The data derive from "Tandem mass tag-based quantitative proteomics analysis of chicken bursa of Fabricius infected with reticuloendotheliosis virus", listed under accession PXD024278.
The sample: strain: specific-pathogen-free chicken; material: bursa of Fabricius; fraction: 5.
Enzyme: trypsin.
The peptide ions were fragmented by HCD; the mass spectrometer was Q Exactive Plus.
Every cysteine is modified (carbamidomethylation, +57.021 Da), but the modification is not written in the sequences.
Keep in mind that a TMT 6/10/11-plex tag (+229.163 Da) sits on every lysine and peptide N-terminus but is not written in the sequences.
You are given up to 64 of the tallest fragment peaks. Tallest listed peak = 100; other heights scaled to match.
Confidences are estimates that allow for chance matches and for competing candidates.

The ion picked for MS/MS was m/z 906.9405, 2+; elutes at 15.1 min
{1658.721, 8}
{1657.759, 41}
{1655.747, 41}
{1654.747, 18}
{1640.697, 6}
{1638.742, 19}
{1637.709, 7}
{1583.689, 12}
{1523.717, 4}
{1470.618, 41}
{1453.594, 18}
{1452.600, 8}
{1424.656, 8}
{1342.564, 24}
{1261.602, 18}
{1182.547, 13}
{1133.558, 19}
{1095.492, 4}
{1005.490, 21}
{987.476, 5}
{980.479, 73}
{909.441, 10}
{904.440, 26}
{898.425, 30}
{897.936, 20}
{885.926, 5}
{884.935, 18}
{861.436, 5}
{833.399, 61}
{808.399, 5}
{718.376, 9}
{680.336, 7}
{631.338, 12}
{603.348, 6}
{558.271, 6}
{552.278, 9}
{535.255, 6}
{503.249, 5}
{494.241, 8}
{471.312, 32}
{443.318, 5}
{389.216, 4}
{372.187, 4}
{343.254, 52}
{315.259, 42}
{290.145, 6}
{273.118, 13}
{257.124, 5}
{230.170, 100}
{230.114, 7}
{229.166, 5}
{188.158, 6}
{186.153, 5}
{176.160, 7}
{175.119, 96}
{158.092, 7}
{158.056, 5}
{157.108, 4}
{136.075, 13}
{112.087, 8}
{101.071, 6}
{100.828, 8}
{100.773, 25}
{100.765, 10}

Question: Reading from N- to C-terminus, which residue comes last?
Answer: Arginine, i.e. R.

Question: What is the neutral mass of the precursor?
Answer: Multiplying (m/z − 1.00728) by 2 gives a neutral mass of 1811.866 Da.

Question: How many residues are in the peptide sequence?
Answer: It has 13 residues.

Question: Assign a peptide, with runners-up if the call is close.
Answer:
  IQCSDATQQYVDR 99%

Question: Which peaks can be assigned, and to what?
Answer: 101.07 = Q immonium, 112.09 = R-NH3 immonium, 136.08 = Y immonium, 157.11 = y1-H2O, 158.09 = y1-NH3, 175.12 = y1, 230.11 = int(TQ), 230.17 = intact tag, 257.12 = int(QQ), 273.12 = y2-NH3, 290.15 = y2, 315.26 = a1, 343.25 = b1, 372.19 = y3-NH3, 389.22 = y3, 443.32 = a2, 471.31 = b2, 535.26 = y4-NH3, 552.28 = y4, 603.35 = a3, 631.34 = b3, 680.34 = y5, 718.38 = b4, 808.40 = y6, 833.40 = b5, 897.94 = precursor-H2O^2, 898.43 = precursor-NH3^2, 904.44 = b6, 909.44 = y7, 980.48 = y8, 987.48 = b7-H2O, 1005.49 = b7, 1095.49 = y9, 1133.56 = b8, 1182.55 = y10, 1261.60 = b9, 1342.56 = y11, 1424.66 = b10, 1452.60 = y12-H2O, 1453.59 = y12-NH3, 1470.62 = y12, 1523.72 = b11, 1638.74 = b12

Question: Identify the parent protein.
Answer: heme oxygenase (biliverdin-producing) (HMOX2, A0A8V0YZF8), residues 124 to 136.

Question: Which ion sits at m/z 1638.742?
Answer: The peak at m/z 1638.742 belongs to b12, i.e. the first 12 residues (IQCSDATQQYVD), charge 1+.

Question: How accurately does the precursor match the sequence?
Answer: Referenced to the computed m/z of 906.9410, the error is -0.6 ppm.